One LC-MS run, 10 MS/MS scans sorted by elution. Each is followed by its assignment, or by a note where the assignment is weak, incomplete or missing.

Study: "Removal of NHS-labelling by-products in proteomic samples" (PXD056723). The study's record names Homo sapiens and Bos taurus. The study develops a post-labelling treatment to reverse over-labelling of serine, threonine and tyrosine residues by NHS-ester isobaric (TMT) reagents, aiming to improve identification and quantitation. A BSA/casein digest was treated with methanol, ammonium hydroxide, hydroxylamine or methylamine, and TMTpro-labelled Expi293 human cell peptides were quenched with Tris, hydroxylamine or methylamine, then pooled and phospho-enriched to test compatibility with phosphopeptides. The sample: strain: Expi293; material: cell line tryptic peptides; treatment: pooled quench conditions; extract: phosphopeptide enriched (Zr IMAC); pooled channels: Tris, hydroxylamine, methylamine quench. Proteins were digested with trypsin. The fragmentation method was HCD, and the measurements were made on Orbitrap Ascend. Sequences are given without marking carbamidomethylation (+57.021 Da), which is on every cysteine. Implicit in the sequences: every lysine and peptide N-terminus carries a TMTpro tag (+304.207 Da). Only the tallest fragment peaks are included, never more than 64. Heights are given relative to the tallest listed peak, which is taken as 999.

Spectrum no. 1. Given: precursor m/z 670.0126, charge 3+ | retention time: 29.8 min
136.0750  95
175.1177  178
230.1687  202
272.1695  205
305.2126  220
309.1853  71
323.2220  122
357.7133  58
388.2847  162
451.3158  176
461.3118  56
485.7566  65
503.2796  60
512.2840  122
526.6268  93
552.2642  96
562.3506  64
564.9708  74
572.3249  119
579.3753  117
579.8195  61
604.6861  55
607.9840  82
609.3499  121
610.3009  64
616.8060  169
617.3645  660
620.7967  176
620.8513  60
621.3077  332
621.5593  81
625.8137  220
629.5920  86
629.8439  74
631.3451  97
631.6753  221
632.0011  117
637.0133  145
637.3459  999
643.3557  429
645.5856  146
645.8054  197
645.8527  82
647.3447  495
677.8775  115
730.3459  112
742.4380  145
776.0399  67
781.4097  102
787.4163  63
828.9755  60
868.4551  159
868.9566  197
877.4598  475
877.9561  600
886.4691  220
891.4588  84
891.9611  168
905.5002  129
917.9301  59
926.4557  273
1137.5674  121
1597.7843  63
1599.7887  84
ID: RSS(+79.97)PPGHYYQK
Confidence: very likely, 90%
Next best: RS(+79.97)SPPGHYYQK (long shot, 10%)
Calculated monoisotopic mass: 2007.0225 Da; Error: -3.2 ppm; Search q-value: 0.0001; Protein match: OCIA domain-containing protein 1 (OCIAD1, Q9NX40); Order taken from the database: S2-S3, P4-H7
Marked peaks under the best match: 136.0750 immonium Y, 305.2126 intact tag, 309.1853 b3-H3PO4^2, 357.7133 b4-H3PO4^2, 451.3158 y1, 461.3118 b1, 503.2796 b7-H3PO4^2, 552.2642 b7^2, 562.3506 y2-NH3, 579.3753 y2, 617.3645 b3-H3PO4, 637.3459 parent-H3PO4^3, 647.3447 y8^2, 742.4380 y3, 905.5002 y4

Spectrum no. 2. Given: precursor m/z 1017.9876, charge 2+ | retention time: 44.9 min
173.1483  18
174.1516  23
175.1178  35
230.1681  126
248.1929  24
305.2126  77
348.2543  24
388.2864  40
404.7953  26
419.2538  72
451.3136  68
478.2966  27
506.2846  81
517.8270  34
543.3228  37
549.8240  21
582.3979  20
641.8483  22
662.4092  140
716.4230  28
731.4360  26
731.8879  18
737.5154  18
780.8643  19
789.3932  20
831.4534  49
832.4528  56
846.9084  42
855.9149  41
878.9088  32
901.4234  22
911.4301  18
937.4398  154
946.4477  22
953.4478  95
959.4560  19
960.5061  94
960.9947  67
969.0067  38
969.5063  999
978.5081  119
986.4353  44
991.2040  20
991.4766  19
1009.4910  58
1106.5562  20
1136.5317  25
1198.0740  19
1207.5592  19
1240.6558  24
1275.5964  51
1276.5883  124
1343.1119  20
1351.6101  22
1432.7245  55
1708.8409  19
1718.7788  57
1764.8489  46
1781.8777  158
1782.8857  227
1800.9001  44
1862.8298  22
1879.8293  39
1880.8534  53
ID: NSPLDCGSAS(+79.97)PNK
Confidence: very likely, 90%
Next best: NSPLDCGS(+79.97)ASPNK (long shot, 5%)
Calculated monoisotopic mass: 2033.9739 Da; Error: -6.5 ppm; Protein match: Ankyrin repeat domain-containing protein 17 (ANKRD17, O75179); Order taken from the database: P3-L4, G7-S10, P11-N12
Marked peaks under the best match: 305.2126 intact tag, 419.2538 b1, 451.3136 y1, 506.2846 b2, 662.4092 y3, 716.4230 b4, 731.4360 y4-H3PO4, 831.4534 b5, 969.0067 parent-H3PO4^2, 991.4766 b6, 1106.5562 y8-H3PO4, 1275.5964 b10-H3PO4

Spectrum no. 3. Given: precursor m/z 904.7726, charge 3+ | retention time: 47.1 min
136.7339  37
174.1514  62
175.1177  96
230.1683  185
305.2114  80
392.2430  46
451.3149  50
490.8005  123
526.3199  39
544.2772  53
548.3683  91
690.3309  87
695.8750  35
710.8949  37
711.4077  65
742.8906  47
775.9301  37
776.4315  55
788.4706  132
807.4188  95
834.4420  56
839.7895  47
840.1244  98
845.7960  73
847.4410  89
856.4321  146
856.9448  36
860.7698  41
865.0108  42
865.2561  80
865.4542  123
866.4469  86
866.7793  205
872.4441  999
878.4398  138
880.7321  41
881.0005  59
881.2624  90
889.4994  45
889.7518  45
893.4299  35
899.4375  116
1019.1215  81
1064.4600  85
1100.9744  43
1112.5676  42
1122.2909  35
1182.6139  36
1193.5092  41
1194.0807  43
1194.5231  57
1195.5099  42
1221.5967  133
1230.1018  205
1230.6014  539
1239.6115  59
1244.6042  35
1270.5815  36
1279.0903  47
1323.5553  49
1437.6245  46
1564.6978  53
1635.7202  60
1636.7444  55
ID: SSKS(+79.97)AGALEEGTSEGQLCGR
Confidence: toss-up, 60%
Next best: SS(+79.97)KSAGALEEGTSEGQLCGR (long shot, 30%)
Protein match: Armadillo repeat-containing protein 10 (ARMC10, Q8N2F6)
Marked peaks under the best match: 175.1177 y1, 305.2114 intact tag, 392.2430 b1, 490.8005 b4-H3PO4^2, 526.3199 b5-H3PO4^2, 690.3309 y6, 695.8750 b8^2, 711.4077 b9-H3PO4^2, 775.9301 b10-H3PO4^2, 776.4315 b10-H3PO4^2+i, 1064.4600 y10, 1193.5092 y11

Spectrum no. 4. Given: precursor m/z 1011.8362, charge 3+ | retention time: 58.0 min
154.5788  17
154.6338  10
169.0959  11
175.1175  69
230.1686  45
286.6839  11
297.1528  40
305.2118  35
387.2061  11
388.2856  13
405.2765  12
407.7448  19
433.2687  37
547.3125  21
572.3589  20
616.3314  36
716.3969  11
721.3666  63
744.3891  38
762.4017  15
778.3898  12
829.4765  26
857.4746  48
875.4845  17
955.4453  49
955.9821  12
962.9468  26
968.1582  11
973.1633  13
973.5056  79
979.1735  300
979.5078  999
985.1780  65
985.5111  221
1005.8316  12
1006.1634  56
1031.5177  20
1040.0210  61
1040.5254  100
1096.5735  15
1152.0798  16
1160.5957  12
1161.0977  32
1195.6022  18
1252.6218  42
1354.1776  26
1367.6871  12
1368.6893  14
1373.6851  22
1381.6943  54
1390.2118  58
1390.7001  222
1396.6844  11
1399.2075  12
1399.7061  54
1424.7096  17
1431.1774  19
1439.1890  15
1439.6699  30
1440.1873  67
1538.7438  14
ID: QNS(+79.97)QLPAQVQNGPSQEELEIQRR
Confidence: near certain, 99%
Next best: none close
Calculated monoisotopic mass: 3032.5001 Da; Error: -4.4 ppm; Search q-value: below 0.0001; Order taken from the database: P6-A7, Q8-Q10, G12-E17, L18-E19, I20-R22
Marked peaks: 175.1175 y1, 286.6839 y4^2, 297.1528 int. PAQ, 305.2118 intact tag, 405.2765 a1, 407.7448 y6^2, 433.2687 b1, 547.3125 b2, 572.3589 y4, 616.3314 b3-H3PO4, 721.3666 y12^2, 744.3891 b4-H3PO4, 778.3898 y13^2, 857.4746 b5-H3PO4, 955.4453 b5, 955.9821 y16^2, 979.1735 parent-H3PO4^3, 979.5078 parent-H3PO4^3+i, 1005.8316 parent-H2O^3, 1006.1634 parent-NH3^3, 1031.5177 y18-NH3^2, 1040.0210 y18^2, 1040.5254 y18^2+i, 1096.5735 y19^2, 1152.0798 y20-NH3^2, 1160.5957 y20^2, 1161.0977 y20^2+i, 1367.6871 y11-NH3, 1368.6893 y11-NH3+i, 1424.7096 y12-NH3, 1538.7438 y13-NH3

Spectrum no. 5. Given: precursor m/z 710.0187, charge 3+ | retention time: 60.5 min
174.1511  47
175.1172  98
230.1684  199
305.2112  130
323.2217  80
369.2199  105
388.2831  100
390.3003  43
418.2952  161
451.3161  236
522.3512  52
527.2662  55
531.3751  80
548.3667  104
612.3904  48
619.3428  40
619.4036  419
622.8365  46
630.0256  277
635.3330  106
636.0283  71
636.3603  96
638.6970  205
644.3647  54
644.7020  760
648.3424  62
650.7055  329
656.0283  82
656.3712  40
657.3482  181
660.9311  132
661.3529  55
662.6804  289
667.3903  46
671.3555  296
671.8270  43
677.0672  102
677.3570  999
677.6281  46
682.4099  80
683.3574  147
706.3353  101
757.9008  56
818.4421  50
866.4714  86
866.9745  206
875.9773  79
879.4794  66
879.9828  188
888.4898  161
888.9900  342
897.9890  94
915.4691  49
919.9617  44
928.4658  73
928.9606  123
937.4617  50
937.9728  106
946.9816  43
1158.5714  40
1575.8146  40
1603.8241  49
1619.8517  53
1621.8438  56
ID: LITS(+79.97)EEERS(+79.97)PAK
Confidence: likely, 70%
Next best: LIT(+79.97)SEEERS(+79.97)PAK (long shot, 30%)
Protein match: TP53-binding protein 1 (TP53BP1, Q12888)
Marked peaks under the best match: 305.2112 intact tag, 390.3003 a1, 418.2952 b1, 451.3161 y1, 522.3512 y2, 527.2662 y6-H2O^2, 531.3751 b2, 619.4036 y3, 622.8365 b8-H3PO4^2, 671.8270 b8^2, 677.3570 parent-H3PO4^3, 706.3353 b9-H3PO4^2, 928.4658 b5

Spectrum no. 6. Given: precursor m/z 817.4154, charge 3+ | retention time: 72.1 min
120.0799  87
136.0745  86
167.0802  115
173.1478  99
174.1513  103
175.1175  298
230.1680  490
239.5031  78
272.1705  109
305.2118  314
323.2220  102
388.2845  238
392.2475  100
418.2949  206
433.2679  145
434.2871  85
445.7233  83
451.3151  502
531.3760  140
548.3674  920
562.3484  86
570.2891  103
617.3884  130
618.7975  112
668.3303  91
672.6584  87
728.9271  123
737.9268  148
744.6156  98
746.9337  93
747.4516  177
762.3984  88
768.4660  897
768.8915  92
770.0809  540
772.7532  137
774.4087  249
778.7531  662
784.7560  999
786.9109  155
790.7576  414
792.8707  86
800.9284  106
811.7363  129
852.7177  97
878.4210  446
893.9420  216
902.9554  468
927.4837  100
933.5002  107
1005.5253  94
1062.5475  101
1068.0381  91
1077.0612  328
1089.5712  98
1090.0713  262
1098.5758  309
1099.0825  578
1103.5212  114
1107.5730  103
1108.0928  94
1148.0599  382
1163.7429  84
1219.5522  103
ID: QGSWDSRDVVLSTS(+79.97)PK
Confidence: very likely, 95%
Next best: none close
Calculated monoisotopic mass: 2449.2499 Da; Error: -10.4 ppm; Protein match: Ubiquitin carboxyl-terminal hydrolase 36 (USP36, Q9P275); Order taken from the database: G2-D5, S6-D8, V10-L11, S12-S14
Marked peaks: 305.2118 intact tag, 433.2679 b1, 434.2871 y1-NH3, 451.3151 y1, 548.3674 y2, 617.3884 y3-H3PO4, 618.7975 b8^2, 668.3303 b9^2, 737.9268 y11-H3PO4^2, 774.4087 b11^2, 784.7560 parent-H3PO4^3, 786.9109 y11^2, 811.7363 parent-NH3^3, 878.4210 b5, 902.9554 b14-H3PO4^2, 1098.5758 y7-NH3, 1219.5522 b8-NH3

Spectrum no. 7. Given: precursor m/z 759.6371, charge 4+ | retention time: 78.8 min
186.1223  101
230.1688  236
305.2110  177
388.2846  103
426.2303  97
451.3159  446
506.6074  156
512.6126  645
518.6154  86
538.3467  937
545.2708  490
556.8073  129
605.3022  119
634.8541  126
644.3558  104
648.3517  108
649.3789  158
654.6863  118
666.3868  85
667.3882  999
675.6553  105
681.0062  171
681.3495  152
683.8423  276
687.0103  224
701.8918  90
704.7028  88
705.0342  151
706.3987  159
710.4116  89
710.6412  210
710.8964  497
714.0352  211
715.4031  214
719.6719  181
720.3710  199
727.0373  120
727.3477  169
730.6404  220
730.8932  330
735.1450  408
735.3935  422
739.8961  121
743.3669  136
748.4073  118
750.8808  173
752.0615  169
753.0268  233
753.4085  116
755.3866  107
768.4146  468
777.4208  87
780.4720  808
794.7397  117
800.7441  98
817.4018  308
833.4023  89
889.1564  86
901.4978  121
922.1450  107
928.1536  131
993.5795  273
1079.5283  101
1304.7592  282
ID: GRLPNNSS(+79.97)RPST(+79.97)PTINVLESK
Confidence: long shot, 30%
Next best: GRLPNNS(+79.97)SRPST(+79.97)PTINVLESK (long shot, 25%); GRLPNNS(+79.97)SRPS(+79.97)TPTINVLESK (long shot, 15%); GRLPNNSS(+79.97)RPS(+79.97)TPTINVLESK (long shot, 15%)
Marked peaks under the best match: 305.2110 intact tag, 426.2303 int. PTIN, 451.3159 y1, 538.3467 y2, 556.8073 b8-H3PO4^2, 634.8541 b9-H3PO4^2, 649.3789 y3-H2O, 667.3882 y3, 683.8423 b9^2, 719.6719 b16^3, 735.1450 parent-H3PO4^4, 735.3935 parent-H3PO4^4+i, 755.3866 parent-NH3^4, 780.4720 y4, 817.4018 b12-H3PO4^2, 833.4023 b19^3, 993.5795 y6, 1304.7592 y9

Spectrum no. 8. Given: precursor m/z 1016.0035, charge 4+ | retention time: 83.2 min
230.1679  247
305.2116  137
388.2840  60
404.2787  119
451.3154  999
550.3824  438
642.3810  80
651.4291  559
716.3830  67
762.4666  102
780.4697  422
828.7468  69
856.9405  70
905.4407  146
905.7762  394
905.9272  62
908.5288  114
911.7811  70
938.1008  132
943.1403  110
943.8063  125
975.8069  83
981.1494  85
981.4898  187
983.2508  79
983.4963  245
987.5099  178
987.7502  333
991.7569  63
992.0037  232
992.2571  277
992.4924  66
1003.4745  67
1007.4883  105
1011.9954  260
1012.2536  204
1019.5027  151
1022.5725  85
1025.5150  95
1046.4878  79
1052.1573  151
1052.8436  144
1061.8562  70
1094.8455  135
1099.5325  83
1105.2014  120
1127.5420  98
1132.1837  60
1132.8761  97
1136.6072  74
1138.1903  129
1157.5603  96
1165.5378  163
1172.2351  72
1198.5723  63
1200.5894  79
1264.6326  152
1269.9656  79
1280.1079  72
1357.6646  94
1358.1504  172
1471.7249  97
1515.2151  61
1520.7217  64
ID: VNS(+79.97)EGEFDKDRDSISETVDLNNQETVK
Confidence: very likely, 90%
Next best: none close
Calculated monoisotopic mass: 4060.0096 Da; Error: -6.1 ppm; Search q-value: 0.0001; Protein match: Ubiquitin carboxyl-terminal hydrolase 33 (USP33, Q8TEY7); Order taken from the database: N2-D19
Marked peaks: 305.2116 intact tag, 404.2787 b1, 451.3154 y1, 550.3824 y2, 651.4291 y3, 716.3830 b4-H3PO4, 762.4666 y4-H2O, 780.4697 y4, 908.5288 y5, 938.1008 b19^3, 992.0037 b12-H3PO4^2, 1022.5725 y6, 1136.6072 y7, 1357.6646 b19-H3PO4^2

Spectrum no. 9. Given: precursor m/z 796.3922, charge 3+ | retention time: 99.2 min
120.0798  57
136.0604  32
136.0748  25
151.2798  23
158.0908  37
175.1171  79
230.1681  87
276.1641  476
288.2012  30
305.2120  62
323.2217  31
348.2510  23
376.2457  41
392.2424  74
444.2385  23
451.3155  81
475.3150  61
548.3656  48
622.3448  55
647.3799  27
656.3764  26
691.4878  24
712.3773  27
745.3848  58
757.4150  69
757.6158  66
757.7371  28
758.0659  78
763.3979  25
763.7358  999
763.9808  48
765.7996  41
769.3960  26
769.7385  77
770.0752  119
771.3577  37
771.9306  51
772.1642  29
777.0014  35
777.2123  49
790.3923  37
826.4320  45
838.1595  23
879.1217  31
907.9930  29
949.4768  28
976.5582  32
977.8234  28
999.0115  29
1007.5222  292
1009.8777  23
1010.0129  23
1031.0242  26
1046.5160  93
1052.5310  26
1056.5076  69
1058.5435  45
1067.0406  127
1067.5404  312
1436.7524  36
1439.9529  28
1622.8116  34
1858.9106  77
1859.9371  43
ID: SPS(+79.97)LESLSRPPSLGFGDTR
Confidence: very likely, 85%
Next best: S(+79.97)PSLESLSRPPSLGFGDTR (long shot, 10%)
Calculated monoisotopic mass: 2386.1854 Da; Error: -12.8 ppm; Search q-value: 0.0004; Protein match: Cytospin-B (SPECC1, Q5M775); Order taken from the database: P2-E5, S6-R9, P11-S12, L13-G16
Marked peaks under the best match: 120.0798 immonium F, 158.0908 y1-NH3, 175.1171 y1, 276.1641 y2, 305.2120 intact tag, 392.2424 b1, 622.3448 b9-H3PO4^2, 745.3848 y14^2, 763.7358 parent-H3PO4^3, 790.3923 parent-H2O^3, 949.4768 y9, 999.0115 b16^2, 1007.5222 b17-H3PO4^2, 1046.5160 y10, 1056.5076 b17^2, 1622.8116 b12

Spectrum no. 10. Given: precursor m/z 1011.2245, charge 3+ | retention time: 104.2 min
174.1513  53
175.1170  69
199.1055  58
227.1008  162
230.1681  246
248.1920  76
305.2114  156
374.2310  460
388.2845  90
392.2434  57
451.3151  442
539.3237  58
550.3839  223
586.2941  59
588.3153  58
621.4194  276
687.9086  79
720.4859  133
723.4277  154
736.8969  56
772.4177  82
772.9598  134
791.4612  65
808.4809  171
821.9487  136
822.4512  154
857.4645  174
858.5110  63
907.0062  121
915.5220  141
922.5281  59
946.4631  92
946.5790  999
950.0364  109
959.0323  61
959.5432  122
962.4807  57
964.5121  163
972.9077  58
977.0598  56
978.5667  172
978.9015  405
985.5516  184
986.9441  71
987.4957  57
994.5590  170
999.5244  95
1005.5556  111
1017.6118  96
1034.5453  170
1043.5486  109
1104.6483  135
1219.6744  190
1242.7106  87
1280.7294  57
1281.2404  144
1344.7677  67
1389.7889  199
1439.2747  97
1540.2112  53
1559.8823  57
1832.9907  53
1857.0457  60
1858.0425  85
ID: S(+79.97)PSSKPSLAVAVDSAPEVAVK
Confidence: very likely, 95%
Next best: none close
Calculated monoisotopic mass: 3030.6824 Da; Error: -10.1 ppm; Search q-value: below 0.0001; Protein match: Pre-mRNA-processing factor 17 (CDC40, O60508); Order taken from the database: P2-K5, P6-L8, P16-E17
Marked peaks: 199.1055 int. PE-CO, 227.1008 int. PE, 305.2114 intact tag, 451.3151 y1, 539.3237 b5-H3PO4^2, 550.3839 y2, 588.3153 b5^2, 621.4194 y3, 687.9086 b8-H3PO4^2, 720.4859 y4, 723.4277 b9-H3PO4^2, 736.8969 b8^2, 772.4177 b9^2, 772.9598 b10-H3PO4^2, 808.4809 b11-H3PO4^2, 821.9487 b10^2, 822.4512 b10^2+i, 857.4645 b11^2, 907.0062 b12^2, 915.5220 b13-H3PO4^2, 946.5790 y6, 959.0323 b14-H3PO4^2, 964.5121 b13^2, 978.5667 parent-H3PO4^3, 978.9015 parent-H3PO4^3+i, 994.5590 b15-H3PO4^2, 999.5244 b14-NH3^2, 1005.5556 parent-NH3^3, 1017.6118 y7, 1034.5453 b15-H2O^2, 1043.5486 b15^2, 1104.6483 y8, 1219.6744 y9, 1280.7294 y20^2, 1281.2404 y20^2+i, 1389.7889 y11, 1559.8823 y13, 1857.0457 y16, 1858.0425 y16+i